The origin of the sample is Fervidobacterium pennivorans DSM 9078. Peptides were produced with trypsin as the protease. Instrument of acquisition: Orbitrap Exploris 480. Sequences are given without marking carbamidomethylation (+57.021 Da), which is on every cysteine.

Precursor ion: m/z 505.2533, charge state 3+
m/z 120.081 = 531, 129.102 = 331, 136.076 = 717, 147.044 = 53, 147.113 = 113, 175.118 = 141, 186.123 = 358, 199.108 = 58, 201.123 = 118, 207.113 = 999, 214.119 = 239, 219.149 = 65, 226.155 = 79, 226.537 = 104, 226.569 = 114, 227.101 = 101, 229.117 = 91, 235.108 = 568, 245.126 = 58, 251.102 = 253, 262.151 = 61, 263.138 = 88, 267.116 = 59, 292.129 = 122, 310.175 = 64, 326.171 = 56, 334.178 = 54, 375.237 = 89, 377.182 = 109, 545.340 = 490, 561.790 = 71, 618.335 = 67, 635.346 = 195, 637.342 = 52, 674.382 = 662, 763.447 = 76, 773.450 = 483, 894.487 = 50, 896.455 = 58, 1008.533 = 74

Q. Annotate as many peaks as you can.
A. F immonium (120.081) | Y immonium (136.076) | y1 (175.118) | a2 (251.102) | y9²⁺ (561.790) | y10²⁺ (618.335) | y5 (635.346) | y6 (763.447) | y7 (894.487) | y8 (1008.533)

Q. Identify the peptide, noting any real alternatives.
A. DYLNNMKFEALR, probability 0.99

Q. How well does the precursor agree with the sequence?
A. The calculated m/z equals 505.2538; accordingly, the error equals -0.9 ppm.